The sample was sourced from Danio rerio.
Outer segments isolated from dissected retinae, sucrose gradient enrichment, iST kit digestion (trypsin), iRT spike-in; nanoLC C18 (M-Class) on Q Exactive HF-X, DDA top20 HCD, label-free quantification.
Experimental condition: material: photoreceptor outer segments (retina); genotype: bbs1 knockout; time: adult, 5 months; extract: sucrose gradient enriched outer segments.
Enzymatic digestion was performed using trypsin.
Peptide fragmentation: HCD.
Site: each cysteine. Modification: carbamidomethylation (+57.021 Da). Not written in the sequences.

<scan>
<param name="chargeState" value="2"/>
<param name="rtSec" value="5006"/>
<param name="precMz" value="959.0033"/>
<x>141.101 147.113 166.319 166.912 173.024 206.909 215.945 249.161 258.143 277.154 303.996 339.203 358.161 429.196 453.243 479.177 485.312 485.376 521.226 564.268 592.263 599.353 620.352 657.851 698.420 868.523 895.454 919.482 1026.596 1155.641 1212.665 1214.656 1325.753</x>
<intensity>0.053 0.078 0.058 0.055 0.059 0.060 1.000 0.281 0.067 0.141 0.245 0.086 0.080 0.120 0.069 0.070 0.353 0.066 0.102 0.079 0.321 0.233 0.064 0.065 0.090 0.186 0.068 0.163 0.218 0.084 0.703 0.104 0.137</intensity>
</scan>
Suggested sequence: YIEDAIGESAGLVNPLQK
Confidence: very strong, 99%
Lower-ranked matches: none
Modifications: none
Mass error: +1.5 ppm
Intensity explained: 60%
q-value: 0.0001
Measured neutral mass: 1915.992 Da
Order not fixed by the main ion series: Y1-I2, E3-D4, S9-A10, G11-L12, P15-Q17
Annotation:
ion	m/z
y1	147.113
a2	249.161
y2-NH3	258.143
b2	277.154
PLQ internal	339.203
IED internal	358.161
IEDA internal	429.196
y4	485.312
b4	521.226
a5	564.268
b5	592.263
y5	599.353
y6	698.420
y8	868.523
y10	1026.596
y11	1155.641
y12	1212.665
y13	1325.753